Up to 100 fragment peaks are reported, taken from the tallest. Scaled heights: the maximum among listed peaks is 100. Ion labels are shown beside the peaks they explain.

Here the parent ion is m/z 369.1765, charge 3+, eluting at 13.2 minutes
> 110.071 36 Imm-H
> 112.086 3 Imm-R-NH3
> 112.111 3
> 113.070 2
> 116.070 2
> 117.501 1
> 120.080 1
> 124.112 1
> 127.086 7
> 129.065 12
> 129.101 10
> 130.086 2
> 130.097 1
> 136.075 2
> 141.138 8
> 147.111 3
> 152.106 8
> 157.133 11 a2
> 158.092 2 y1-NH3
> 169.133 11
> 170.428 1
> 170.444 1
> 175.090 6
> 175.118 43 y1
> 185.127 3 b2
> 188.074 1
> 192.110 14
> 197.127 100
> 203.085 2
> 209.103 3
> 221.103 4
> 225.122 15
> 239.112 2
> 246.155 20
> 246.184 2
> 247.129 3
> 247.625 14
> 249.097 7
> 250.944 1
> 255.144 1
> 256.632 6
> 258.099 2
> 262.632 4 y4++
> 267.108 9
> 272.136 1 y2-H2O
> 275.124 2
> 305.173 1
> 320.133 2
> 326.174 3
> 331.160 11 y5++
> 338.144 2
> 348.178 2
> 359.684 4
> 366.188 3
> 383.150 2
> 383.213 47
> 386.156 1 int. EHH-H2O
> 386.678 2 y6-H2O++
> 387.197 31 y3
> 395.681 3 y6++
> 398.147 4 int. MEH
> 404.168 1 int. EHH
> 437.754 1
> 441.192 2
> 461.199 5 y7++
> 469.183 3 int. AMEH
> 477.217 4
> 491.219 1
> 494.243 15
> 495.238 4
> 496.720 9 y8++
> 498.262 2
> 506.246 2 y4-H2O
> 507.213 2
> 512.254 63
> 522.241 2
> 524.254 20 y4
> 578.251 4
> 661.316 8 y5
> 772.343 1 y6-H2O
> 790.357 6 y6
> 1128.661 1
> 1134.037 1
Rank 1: LAMEHHPDR (confidence 99%)
Modified residues: none
Chemical formula: C46H72N16O14S
Calculated mass: 1104.5135 Da
Error: -5.2 ppm
Share of listed intensity explained: 32%
Residues the ladder does not order: P7-D8

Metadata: The digesting enzyme was trypsin. Precursors were fragmented using HCD; instrument: Orbitrap Exploris 480.